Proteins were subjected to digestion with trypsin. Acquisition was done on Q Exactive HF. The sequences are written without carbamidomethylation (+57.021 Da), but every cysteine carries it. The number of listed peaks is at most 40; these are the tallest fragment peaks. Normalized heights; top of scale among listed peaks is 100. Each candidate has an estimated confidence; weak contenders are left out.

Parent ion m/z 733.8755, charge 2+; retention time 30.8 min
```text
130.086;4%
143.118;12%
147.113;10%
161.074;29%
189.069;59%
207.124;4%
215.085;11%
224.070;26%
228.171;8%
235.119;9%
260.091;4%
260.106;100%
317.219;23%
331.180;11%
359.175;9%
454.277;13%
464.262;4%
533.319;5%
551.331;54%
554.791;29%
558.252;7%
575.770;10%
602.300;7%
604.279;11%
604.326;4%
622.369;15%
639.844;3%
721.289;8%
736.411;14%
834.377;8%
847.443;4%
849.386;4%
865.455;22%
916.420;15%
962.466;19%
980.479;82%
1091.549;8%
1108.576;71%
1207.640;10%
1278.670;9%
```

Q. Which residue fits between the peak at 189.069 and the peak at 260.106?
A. The distance between the peaks is 71.037, which fits the residue mass of alanine (A), 71.037.

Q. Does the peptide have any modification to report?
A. Yes. To be listed: deamidation on Q7.

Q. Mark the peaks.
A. {"130.086": "y1-NH3", "147.113": "y1", "161.074": "a2", "189.069": "b2", "207.124": "PH-CO internal", "228.171": "VK internal", "235.119": "PH internal", "260.106": "b3", "317.219": "y3", "331.180": "a4", "359.175": "b4", "454.277": "y4", "551.331": "y5", "554.791": "y10^2", "575.770": "b11^2", "602.300": "b6", "604.279": "b12^2", "604.326": "y11^2", "622.369": "y6", "639.844": "y12^2", "736.411": "y7", "865.455": "y8", "916.420": "b9", "962.466": "y9-H2O", "980.479": "y9", "1091.549": "y10-NH3", "1108.576": "y10", "1207.640": "y11", "1278.670": "y12"}

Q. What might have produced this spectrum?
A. GMAVKDQ(deam)NAPHGLK
Conf.: high

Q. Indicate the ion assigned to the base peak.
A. The ion b3 gives the peak at m/z 260.106; it corresponds to the first 3 residues (GMA), charge 1+.

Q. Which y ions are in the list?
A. y1, y3, y4, y5, y6, y7, y8, y9, y10, y11 and y12.